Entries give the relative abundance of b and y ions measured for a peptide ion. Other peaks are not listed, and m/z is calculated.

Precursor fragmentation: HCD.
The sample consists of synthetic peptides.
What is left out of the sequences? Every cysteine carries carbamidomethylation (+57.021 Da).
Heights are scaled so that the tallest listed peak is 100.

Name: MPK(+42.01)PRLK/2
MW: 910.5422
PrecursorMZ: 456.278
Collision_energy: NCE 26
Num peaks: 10
147.113 3 y1
229.101 3 b2
260.197 1 y2
342.232 8 y5^2
390.758 100 y6^2
399.206 18 b3
513.351 33 y4
683.456 14 y5
765.444 2 b6
780.509 33 y6

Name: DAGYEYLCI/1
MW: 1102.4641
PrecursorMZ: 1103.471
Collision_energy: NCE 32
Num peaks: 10
187.071 12 b2
244.093 41 b3
292.133 100 y2
405.217 12 y3
407.156 37 b4
536.199 50 b5
568.280 4 y4
697.323 2 y5
699.262 24 b6
812.346 5 b7

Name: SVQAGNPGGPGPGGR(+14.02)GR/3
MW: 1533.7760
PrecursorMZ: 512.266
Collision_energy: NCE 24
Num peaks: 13
187.108 20 b2
315.166 14 b3
384.217 1 y8^2
386.203 5 b4
412.728 2 y9^2
441.239 3 y10^2
443.225 1 b5
489.765 48 y11^2
546.786 9 y12^2
557.268 2 b6
575.297 53 y13^2
610.816 75 y14^2
674.845 100 y15^2

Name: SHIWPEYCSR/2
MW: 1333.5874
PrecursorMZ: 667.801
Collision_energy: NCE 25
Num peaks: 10
175.119 2 y1
225.098 89 b2
338.182 94 b3
524.262 29 b4
585.245 4 y4
624.285 7 y9^2
714.288 3 y5
811.340 100 y6
997.420 86 y7
1110.504 48 y8

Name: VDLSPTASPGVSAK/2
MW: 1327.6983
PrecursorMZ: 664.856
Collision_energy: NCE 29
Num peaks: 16
147.113 3 y1
215.103 17 b2
218.150 1 y2
305.182 5 y3
328.187 20 b3
415.219 17 b4
457.751 60 y10^2
501.267 11 y11^2
558.325 18 y6
645.357 13 y7
716.394 10 y8
817.441 11 y9
914.494 100 y10
1001.526 22 y11
1114.610 4 y12
1229.637 2 y13

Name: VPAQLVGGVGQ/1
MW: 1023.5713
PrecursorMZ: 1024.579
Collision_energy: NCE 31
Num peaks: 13
197.128 4 b2
204.098 7 y2
396.224 31 b4
417.209 8 y5
509.308 100 b5
516.278 8 y6
608.377 33 b6
629.362 7 y7
665.398 9 b7
722.420 34 b8
821.488 24 b9
878.509 6 b10
925.510 6 y10

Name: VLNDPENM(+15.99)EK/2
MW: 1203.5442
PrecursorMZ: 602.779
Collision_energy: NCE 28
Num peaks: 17
147.113 3 y1
213.160 40 b2
276.155 2 y2
327.203 8 b3
382.168 11 y6^2
423.191 4 y3
439.682 3 y7^2
442.230 15 b4
496.703 5 y8^2
537.234 7 y4
553.245 9 y9^2
666.276 5 y5
763.329 100 y6
878.356 28 y7
929.403 6 b8
992.399 84 y8
1105.483 10 y9

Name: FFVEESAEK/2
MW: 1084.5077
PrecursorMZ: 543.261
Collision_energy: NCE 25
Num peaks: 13
147.113 3 y1
276.155 2 y2
295.144 89 b2
347.193 2 y3
394.213 9 b3
396.193 8 y7^2
434.225 6 y4
469.727 7 y8^2
523.255 2 b4
563.267 11 y5
692.310 37 y6
791.378 100 y7
938.447 13 y8

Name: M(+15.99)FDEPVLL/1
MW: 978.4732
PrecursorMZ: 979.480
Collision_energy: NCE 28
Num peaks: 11
245.186 19 y2
295.111 39 b2
344.254 1 y3
410.138 42 b3
441.307 95 y4
539.181 100 b4
570.350 6 y5
636.233 17 b5
735.302 38 b6
832.445 2 y7
848.386 30 b7